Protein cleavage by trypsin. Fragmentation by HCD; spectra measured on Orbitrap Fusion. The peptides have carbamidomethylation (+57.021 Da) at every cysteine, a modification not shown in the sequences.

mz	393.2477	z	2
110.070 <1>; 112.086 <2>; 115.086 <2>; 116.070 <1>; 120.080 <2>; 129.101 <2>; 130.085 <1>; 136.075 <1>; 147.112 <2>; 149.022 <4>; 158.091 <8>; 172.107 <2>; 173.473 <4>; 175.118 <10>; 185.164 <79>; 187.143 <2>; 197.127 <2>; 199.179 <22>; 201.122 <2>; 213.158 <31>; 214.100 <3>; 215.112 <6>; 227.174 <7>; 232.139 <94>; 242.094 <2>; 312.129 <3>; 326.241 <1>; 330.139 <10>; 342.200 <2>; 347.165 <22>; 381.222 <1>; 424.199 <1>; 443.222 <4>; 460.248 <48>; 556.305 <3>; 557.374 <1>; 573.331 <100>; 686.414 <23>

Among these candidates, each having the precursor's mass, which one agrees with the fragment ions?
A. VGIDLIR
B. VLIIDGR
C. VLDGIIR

The answer is B. The b and y ion matches total 2 for A, 8 for B and 4 for C.

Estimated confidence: 99%
What each peak is:
- y5, 573.331
- y2, 232.139
- a2, 185.164
- y4, 460.248
- b2, 213.158
- y6, 686.414
- int. LI-28, 199.179
- y3, 347.165
- y3-17, 330.139
- y1, 175.118
- y1-17, 158.091
- int. LI, 227.174
- y2-17, 215.112
- y4-17, 443.222
- y5-17, 556.305
- int. IID, 342.200
- R-17 immonium, 112.086
- b3, 326.241